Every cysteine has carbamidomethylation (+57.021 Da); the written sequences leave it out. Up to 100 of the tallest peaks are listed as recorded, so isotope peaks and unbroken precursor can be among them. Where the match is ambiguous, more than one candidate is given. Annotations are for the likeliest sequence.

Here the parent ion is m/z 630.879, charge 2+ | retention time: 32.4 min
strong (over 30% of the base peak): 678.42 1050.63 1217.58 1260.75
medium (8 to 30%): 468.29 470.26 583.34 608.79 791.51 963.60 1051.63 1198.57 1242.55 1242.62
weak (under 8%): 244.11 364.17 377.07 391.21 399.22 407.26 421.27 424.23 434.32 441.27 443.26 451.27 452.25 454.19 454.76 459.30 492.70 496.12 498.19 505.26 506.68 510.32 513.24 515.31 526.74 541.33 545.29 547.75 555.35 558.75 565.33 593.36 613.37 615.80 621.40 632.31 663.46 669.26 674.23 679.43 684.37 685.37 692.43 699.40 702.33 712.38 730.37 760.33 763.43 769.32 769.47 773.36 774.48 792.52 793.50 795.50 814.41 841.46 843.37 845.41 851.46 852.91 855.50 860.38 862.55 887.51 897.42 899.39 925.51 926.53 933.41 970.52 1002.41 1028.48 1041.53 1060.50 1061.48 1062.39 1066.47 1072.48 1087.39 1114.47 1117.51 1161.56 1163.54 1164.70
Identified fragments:
b4+ 399.22
y4-NH3+ 451.27
b5-H2O+ 452.25
y4+ 468.29
b5+ 470.26
a6+ 555.35
b6-H2O+ 565.33
b6+ 583.34
y6+ 678.42
y6+ isotope 679.43
y7-NH3+ 774.48
y7+ 791.51
y7+ isotope 792.52
y8+ 862.55
y9+ 963.60
y10+ 1050.63
y10+ isotope 1051.63
Top candidate: PISTALPLPPVR
Estimated confidence: 99%
Modifications: none; Theoretical neutral mass: 1259.7602 Da; Intensity explained: 40%; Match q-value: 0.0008; Source protein: HTH La-type RNA-binding domain-containing protein (PDIGIT_LOCUS914, A0A9W4U2B0); Protein positions: 288-299; Taxon: Periconia digitata; Residues whose order the peaks leave open: P1-I2, P7-L8, P9-R12

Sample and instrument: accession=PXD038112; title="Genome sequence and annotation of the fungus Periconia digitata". Taxon: Periconia digitata. Sample details: strain: Y3 (CNCM I-4278); material: mycelium. Proteins were proteolysed with trypsin. The instrument in this experiment was timsTOF Pro.